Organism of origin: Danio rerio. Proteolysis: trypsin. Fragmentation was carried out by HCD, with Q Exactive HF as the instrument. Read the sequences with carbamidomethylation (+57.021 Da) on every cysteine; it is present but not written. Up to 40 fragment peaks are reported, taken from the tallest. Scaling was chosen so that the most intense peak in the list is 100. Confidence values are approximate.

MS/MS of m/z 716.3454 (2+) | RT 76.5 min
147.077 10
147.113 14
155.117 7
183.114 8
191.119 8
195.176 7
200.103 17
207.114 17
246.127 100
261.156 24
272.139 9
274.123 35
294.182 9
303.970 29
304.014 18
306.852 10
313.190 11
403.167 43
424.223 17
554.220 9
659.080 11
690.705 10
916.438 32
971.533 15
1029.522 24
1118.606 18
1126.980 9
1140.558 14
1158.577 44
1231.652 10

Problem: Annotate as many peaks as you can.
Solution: 147.11: y1 +K | 261.16: y2 +N | 424.22: y3 +Y | 916.44: y7 | 1029.52: y8 +L | 1158.58: y9 +E | 274.12: b2 +CL | 403.17: b3 +E | 1140.56: y9-H2O | 246.13: a2

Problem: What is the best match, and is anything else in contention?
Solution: CLELSEYLYNK
Posterior probability: 99%

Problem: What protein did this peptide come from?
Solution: GAD67 (gad1b, Q7ZUS3), residues 476 to 486; the same sequence is also encoded elsewhere (other genes: 1).

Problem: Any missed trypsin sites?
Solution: No missed cleavages.

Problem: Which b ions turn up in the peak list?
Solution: b2 and b3.